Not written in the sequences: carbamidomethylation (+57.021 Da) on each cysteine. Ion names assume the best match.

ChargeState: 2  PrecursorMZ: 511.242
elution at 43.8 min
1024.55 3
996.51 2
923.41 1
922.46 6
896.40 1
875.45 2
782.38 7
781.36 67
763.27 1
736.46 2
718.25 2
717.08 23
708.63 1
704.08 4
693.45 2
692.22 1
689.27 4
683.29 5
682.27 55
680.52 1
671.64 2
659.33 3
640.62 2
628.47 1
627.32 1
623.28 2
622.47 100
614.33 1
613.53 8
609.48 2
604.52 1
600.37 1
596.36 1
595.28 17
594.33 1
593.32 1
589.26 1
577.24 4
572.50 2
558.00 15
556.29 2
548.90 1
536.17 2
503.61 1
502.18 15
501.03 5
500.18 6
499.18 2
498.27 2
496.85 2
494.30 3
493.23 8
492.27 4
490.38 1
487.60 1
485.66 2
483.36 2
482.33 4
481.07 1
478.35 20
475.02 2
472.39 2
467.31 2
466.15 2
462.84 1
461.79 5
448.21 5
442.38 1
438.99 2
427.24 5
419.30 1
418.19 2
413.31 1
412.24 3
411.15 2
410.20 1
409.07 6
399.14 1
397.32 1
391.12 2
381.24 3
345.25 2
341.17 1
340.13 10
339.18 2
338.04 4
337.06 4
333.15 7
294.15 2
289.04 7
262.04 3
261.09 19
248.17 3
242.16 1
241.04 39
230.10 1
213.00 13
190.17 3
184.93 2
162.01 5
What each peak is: 781.36: y7; 682.27: y6; 241.04: b2; 595.28: y5; 502.18: precursor-18^2; 213.00: a2; 340.13: b3; 782.38: y7 13C; 333.15: y3; 683.29: y6 13C; 448.21: y4; 427.24: b4; 577.24: y5-18; 689.27: b6; 556.29: b5-18; 596.36: y5 13C
First choice: (+26.02)-VDVSFDADK [toss-up]
Precursor neutral mass: 1020.469 Da

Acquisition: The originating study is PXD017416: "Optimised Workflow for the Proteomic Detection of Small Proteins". organism=Bacillus subtilis subsp. subtilis str. 168. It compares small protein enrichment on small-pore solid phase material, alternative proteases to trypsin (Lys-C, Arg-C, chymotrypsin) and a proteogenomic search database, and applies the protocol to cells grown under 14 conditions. Recorded for this sample: strain: 168 trp+; material: cells (intracellular proteins); extract: Lys-C digest; method: LTQ Orbitrap Elite, CID. Proteolysis: trypsin. Fragmented by CID. Low-resolution MS/MS; allow 0.5 m/z on fragment masses.